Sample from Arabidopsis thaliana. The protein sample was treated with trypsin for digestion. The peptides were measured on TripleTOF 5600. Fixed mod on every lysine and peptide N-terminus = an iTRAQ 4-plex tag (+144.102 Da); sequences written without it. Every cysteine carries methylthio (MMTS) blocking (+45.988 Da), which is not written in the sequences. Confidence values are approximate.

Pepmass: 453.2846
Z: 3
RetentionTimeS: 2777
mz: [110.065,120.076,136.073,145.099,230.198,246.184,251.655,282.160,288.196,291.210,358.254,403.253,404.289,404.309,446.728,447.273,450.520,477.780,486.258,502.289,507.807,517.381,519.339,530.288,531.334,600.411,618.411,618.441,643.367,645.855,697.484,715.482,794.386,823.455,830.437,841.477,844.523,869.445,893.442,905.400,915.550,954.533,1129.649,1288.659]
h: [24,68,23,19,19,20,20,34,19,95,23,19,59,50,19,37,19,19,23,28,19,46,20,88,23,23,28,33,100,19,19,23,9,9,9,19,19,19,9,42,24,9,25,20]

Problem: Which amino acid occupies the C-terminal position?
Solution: Lysine, written K.

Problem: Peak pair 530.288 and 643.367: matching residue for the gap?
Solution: The distance between the peaks is 113.079, which fits the residue mass of leucine or isoleucine (L/I), 113.084.

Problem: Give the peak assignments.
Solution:
y1: 291.210
y3: 517.381
y4: 618.441
y5: 715.482
b3: 530.288
b4: 643.367
b6: 841.477
b7 2+: 477.780
y4-H2O: 600.411
y5-H2O: 697.484
b6-H2O: 823.455
a3: 502.289

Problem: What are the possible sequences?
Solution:
1. HTFLPTLIK [99%]